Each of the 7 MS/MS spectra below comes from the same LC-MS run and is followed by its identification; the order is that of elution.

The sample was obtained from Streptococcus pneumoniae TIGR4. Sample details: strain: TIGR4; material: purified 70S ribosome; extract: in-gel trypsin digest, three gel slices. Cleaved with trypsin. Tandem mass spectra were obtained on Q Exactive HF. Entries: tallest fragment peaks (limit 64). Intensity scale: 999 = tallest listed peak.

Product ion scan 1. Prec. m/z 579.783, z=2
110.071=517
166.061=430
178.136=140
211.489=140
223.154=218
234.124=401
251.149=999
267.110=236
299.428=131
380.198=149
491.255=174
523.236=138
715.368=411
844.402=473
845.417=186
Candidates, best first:
  LHETLENM(+15.99)R: fairly confident
Formula: C47H79N15O17S
Backbone bonds with an ion: 3 of 8
Protein match: Ribonuclease R (rnr, A0A0H2UPW1)
Protein positions: 403-411
Peak identities:
b2: 251.149
Imm-H: 110.071
internal-HE: 267.110
a2: 223.154
b3: 380.198
y8++: 523.236

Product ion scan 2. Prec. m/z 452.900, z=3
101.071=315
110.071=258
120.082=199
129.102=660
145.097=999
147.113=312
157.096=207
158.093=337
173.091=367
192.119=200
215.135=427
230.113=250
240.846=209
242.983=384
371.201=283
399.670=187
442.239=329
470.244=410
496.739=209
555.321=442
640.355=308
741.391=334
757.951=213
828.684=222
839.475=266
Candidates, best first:
  TAGVEGTTGIGHTR: fairly confident
Formula: C55H93N19O21
Backbone bonds with an ion: 5 of 13
Protein match: Glutamine--fructose-6-phosphate aminotransferase [isomerizing] (glmS, Q97SQ9)
Protein positions: 58-71
Peak identities:
a2: 145.097
internal-GV-CO: 129.102
y4: 470.244
b2: 173.091
y1-NH3: 158.093
y7: 741.391
y6: 640.355
y7++: 371.201
Imm-H: 110.071
b3: 230.113
internal-GV: 157.096

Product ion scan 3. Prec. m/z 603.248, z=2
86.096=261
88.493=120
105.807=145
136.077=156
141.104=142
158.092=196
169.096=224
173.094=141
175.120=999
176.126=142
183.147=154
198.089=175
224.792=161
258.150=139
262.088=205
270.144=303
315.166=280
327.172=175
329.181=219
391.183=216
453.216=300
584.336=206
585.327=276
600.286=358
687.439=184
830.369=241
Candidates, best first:
  M(+15.99)NNTEFYDR: confident
Formula: C50H72N14O19S
Backbone bonds with an ion: 5 of 8
Protein match: Chaperone protein DnaJ (dnaJ, P95830)
Protein positions: 1-9
Peak identities:
y1: 175.120
y4: 600.286
y3: 453.216
y6: 830.369
b2: 262.088
y1-NH3: 158.092
b2-CH4SO: 198.089
Imm-Y: 136.077

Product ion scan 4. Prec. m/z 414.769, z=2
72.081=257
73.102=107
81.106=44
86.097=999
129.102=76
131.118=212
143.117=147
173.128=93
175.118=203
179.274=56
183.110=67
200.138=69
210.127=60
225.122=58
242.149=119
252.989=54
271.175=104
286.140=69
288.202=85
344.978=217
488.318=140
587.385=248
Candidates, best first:
  IQVSLIR: confident
Formula: C37H69N11O10
Backbone bonds with an ion: 4 of 6
Protein match: Aminotransferase (araT, A0A0H2UN02)
Protein positions: 14-20
Peak identities:
Imm-L/I: 86.097
Imm-V: 72.081
y5: 587.385
y1: 175.118
y4: 488.318
b2: 242.149
y2-NH3: 271.175
y2: 288.202
b2-NH3: 225.122

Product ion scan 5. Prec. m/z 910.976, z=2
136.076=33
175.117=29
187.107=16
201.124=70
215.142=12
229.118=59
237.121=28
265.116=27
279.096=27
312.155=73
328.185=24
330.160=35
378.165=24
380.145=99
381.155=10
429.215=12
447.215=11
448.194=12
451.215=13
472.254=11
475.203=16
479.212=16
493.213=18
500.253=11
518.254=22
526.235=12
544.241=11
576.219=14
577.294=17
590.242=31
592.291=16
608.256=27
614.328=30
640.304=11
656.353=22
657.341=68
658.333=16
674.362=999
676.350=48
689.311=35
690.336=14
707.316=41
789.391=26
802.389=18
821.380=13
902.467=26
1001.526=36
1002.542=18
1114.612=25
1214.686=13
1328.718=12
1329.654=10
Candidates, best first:
  DLTYDVIVLDPPSFAR: confident
Formula: C84H129N19O26
Backbone bonds with an ion: 10 of 15
Protein match: Methyltransferase (SP_1378, A0A0H2UQI1)
Protein positions: 286-301
Peak identities:
y6: 674.362
internal-TYD: 380.145
b3-H2O: 312.155
a2: 201.124
y6-NH3: 657.341
b2: 229.118
b6: 707.316
y9: 1001.526
b3: 330.160
b6-H2O: 689.311
Imm-Y: 136.076
b5-H2O: 590.242
y1: 175.117
internal-TY-CO: 237.121
internal-TY: 265.116
internal-YD: 279.096
b5: 608.256
y8: 902.467
y7: 789.391
y10: 1114.612
internal-YDV: 378.165
internal-DVI: 328.185
y6-H2O: 656.353
b7-H2O: 802.389
internal-TYDV: 479.212
y12: 1328.718

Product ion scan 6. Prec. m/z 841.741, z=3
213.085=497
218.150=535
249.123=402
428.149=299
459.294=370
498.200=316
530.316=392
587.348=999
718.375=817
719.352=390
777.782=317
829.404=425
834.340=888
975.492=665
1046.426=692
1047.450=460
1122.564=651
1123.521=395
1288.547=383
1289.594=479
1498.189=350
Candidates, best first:
  DAFKQEDPDLEIFEQMGAGALAK: fairly confident
Formula: C111H171N27O38S
Backbone bonds with an ion: 7 of 22
Protein match: Probable nitronate monooxygenase (fabK, A0A0H2UNJ5)
Protein positions: 246-268
Peak identities:
y7: 587.348
b9: 1046.426
y10: 975.492
y11: 1122.564
y2: 218.150
b11: 1288.547
y5: 459.294

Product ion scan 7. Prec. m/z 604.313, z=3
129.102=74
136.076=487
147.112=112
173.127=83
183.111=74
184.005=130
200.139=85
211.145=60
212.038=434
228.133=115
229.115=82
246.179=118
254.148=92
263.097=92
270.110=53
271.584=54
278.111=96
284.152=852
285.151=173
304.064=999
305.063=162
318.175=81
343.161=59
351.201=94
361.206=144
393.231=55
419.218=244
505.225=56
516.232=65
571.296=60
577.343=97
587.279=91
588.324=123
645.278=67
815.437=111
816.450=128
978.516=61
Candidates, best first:
  FDATVEVAYNLNIDVK: fairly confident
Formula: C82H127N19O27
Backbone bonds with an ion: 6 of 15
Protein match: Large ribosomal subunit protein uL1 (rplA, P66095)
Protein positions: 38-53
Peak identities:
Imm-Y: 136.076
y3: 361.206
y5: 588.324
y2: 246.179
y1: 147.112
b2: 263.097
y1-H2O: 129.102
b6-H2O: 645.278
y8: 978.516
y5-NH3: 571.296